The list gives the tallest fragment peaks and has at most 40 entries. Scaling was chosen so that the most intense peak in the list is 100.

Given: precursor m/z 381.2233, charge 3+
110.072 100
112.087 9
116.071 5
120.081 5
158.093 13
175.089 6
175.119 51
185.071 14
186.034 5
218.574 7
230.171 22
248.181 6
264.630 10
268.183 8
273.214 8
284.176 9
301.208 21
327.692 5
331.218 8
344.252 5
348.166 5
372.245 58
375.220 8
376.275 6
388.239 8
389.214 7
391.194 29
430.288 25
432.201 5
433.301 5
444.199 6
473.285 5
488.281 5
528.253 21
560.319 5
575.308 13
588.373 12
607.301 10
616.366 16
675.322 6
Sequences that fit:
1. (+229.16)-TVHSVVDR, 99%
Modifications: a TMT 6/10/11-plex tag on the N-terminus
Formula: C46[13C]4H85N14[15N]O15
Calculated mass: 1140.6454 Da
Share of listed intensity explained: 48%
Bond coverage: 6 of 7
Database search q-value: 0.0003
Taxon: Rattus norvegicus
Precursor neutral mass: 1140.648 Da
Order taken from the database: V6-D7
Labelled peaks: y1 175.119 | y3 389.214 | y4 488.281 | y5 575.308 | b1 331.218 | b2 430.288 | b3++ 284.176 | b4++ 327.692 | y1-NH3 158.093 | p-H2O+++ 375.220 | imm. H 110.072 | imm. R-NH3 112.087 | cleaved tag 230.171

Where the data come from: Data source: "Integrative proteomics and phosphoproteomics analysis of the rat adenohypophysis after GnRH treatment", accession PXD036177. Material from Rattus norvegicus was analysed. Experimental condition: material: adenohypophysis; multiplexed conditions: negative control and GnRH (gonadorelin) treated. Proteins were subjected to digestion with trypsin. Acquisition: HCD on Q Exactive HF.